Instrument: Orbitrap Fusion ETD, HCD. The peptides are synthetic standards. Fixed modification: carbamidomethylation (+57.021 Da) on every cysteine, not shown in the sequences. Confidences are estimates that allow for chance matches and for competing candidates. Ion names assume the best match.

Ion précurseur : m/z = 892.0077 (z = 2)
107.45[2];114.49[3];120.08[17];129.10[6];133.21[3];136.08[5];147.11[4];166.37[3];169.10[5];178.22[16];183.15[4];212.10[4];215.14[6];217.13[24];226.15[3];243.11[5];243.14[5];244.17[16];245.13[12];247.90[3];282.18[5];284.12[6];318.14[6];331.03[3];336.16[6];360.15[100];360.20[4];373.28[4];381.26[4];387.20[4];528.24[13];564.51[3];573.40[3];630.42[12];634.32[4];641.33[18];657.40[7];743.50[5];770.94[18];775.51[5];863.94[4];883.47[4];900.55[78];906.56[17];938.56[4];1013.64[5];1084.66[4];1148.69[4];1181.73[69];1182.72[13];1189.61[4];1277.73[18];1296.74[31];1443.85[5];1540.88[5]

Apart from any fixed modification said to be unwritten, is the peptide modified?
No reportable modification.

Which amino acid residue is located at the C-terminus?
Residue: lysine (K).

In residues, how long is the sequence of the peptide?
Number of residues: 16.

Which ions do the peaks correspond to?
147.11: y(1) +K | 244.17: y(2) +P | 900.55: y(8) | 1013.64: y(9) +I | 1084.66: y(10) +A | 1181.73: y(11) +P | 1296.74: y(12) +D | 1443.85: y(13) +F | 1540.88: y(14) +P | 770.94: y(14)++ | 243.14: b(2) +EI | 883.47: b(8) | 129.10: y(1)-H2O | 226.15: y(2)-H2O | 215.14: a(2) | 169.10: internal-PA | 217.13: internal-PF-CO | 245.13: internal-PF | 282.18: internal-PAI | 284.12: internal-DPA | 360.15: internal-PFD | 381.26: internal-PLLG | 528.24: internal-PFDPA | 641.33: internal-PFDPAI | 657.40: internal-PLLGIY | 120.08: Imm-F | 136.08: Imm-Y | 1182.72: y(11) iso1

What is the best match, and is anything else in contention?
EIPFDPAIPLLGIYPK
Certainty: 99%

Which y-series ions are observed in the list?
y1, y2, y8, y9, y10, y11, y12, y13 and y14.

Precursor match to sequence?
theoretical_mz=892.0057; error=+2.3 ppm.

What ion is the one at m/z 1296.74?
m/z 1296.74 is y(12): the last 12 residues (DPAIPLLGIYPK), charge 1+.

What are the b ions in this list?
b2 and b8.